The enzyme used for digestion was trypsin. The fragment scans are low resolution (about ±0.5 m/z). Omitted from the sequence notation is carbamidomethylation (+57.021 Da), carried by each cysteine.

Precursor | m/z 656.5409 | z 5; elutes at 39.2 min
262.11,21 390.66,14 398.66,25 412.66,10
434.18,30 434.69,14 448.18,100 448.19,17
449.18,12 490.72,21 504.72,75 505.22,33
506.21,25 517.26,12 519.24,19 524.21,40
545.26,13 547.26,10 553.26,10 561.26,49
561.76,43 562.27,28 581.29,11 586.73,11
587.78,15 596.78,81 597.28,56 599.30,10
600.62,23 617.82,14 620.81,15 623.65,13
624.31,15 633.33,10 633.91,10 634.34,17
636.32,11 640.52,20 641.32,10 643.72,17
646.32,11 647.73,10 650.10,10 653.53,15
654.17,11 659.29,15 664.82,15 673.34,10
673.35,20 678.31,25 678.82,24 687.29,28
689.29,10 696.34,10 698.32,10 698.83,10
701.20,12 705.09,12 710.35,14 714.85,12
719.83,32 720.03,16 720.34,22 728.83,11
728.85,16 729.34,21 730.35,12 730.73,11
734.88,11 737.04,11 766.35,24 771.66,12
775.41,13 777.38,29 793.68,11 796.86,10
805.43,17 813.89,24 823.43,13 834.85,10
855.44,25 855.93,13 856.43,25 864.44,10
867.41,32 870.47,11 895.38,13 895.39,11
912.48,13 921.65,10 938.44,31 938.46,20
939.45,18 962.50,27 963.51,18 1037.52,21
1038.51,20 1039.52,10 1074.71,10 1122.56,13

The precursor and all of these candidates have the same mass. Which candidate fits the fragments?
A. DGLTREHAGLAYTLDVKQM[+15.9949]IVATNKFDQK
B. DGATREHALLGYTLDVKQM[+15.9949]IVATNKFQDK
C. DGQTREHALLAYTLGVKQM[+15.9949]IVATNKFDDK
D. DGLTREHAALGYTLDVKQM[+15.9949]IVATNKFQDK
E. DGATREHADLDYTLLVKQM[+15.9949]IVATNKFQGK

Option C: DGQTREHALLAYTLGVKQM[+15.9949]IVATNKFDDK.

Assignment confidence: 0.99
Ion assignments:
- y_2 +DK, 262.11
- y_4 +FD, 524.21
- y_6 +NK, 766.35
- y_7 +T, 867.41
- y_8 +A, 938.44
- y_9 +V, 1037.52
- y_15++, 855.44
- y_17++ +TL, 962.50
- b_6, 687.29
- b_7++ +H, 412.66
- b_8 +A, 895.38
- b_8++, 448.18
- b_9++ +L, 504.72
- b_10++ +L, 561.26
- b_11++ +A, 596.78
- b_12++ +Y, 678.31
- b_13++ +T, 728.85
- b_15++ +LG, 813.89
- y_5-H2O, 634.34